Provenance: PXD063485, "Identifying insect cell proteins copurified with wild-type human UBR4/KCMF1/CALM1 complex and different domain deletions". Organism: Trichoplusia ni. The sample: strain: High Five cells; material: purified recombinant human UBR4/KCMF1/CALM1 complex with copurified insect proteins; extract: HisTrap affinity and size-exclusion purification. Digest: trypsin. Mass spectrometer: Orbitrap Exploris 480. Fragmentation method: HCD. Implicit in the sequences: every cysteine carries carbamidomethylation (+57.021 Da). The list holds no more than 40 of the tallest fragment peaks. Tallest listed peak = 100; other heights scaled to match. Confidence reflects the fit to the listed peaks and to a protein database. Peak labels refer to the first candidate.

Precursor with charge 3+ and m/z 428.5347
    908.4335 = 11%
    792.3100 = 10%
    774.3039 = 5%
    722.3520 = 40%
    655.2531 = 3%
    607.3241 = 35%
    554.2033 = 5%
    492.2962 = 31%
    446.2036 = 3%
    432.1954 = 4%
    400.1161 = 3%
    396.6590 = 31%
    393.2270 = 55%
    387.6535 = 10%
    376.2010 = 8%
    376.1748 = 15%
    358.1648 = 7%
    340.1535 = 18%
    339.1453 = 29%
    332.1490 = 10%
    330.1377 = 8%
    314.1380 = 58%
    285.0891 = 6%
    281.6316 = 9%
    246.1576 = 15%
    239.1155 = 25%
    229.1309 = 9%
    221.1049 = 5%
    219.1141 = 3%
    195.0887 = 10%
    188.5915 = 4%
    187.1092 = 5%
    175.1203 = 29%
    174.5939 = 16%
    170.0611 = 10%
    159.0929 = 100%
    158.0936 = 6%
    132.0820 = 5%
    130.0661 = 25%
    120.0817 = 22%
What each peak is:
y1 +R: 175.12
y2 +A: 246.16
y3 +F: 393.23
y4 +V: 492.30
y5 +D: 607.32
y6 +D: 722.35
y7 +W: 908.43
b2 +HT: 239.12
b3 +H: 376.17
b3 2+: 188.59
b4 2+ +W: 281.63
b5 2+ +D: 339.15
b6 +D: 792.31
b6 2+: 396.66
y1-NH3: 158.09
y2-NH3: 229.13
y3-NH3: 376.20
y7-NH3 2+: 446.20
b2-H2O: 221.10
b3-H2O: 358.16
b5-H2O 2+: 330.14
b6-H2O: 774.30
b6-H2O 2+: 387.65
FA internal: 219.11
HWDD internal: 554.20
imm F: 120.08
imm W: 159.09
Shortlist:
- HTHWDDVFAR | very strong
Chemical formula: C58H78N18O16
Calculated monoisotopic mass: 1282.5843 Da
Explained intensity: 75%
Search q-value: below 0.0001
Source protein: Ribosomal protein S6 kinase (LOC113504422, A0A7E5WP50)
Residues the ladder does not order: H1-T2